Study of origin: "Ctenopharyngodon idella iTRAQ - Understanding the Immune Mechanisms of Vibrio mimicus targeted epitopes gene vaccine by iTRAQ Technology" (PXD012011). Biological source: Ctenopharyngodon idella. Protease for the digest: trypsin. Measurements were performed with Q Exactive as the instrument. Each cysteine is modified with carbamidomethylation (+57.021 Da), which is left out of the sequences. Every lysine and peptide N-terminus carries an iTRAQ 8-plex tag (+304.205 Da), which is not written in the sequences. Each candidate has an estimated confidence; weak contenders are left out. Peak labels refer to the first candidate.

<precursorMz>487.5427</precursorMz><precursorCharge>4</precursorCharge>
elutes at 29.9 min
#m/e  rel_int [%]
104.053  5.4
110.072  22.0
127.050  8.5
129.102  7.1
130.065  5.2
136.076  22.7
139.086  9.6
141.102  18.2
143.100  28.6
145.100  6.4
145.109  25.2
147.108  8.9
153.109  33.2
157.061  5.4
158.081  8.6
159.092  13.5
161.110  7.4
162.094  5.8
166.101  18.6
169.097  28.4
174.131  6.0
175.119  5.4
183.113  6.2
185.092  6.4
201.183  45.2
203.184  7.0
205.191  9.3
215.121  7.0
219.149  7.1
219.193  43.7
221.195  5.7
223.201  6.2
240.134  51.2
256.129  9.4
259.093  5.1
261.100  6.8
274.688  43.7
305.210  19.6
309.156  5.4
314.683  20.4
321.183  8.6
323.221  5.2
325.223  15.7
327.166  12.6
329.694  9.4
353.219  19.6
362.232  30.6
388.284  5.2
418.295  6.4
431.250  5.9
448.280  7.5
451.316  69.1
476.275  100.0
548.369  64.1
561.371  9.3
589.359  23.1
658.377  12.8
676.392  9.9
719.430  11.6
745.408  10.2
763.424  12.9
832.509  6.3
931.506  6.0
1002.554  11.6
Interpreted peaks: int. PAA = 240.134; int. SPA = 256.129; y2^2 = 274.688; cleaved tag = 305.210; int. SPAA = 327.166; int. PAAI = 353.219; b1 = 362.232; a2 = 448.280; y1 = 451.316; b2 = 476.275; y2 = 548.369; a3 = 561.371; b3 = 589.359; b4-18 = 658.377; b4 = 676.392; y4 = 719.430; b5-18 = 745.408; b5 = 763.424; y5 = 832.509; b7 = 931.506; b8 = 1002.554
Suggested sequence: GNLSSPAAIIGNPK
Probability correct: 0.99
Precursor error: +0.3 ppm | Source protein: Beta globin (Q8JH87) | Location: 46-59 | Organism: Ctenopharyngodon idella | Precursor neutral mass: 1946.142 Da | Peptide ends: one end was not made by the enzyme | Stretches of unproven order: P6-A7, G11-N12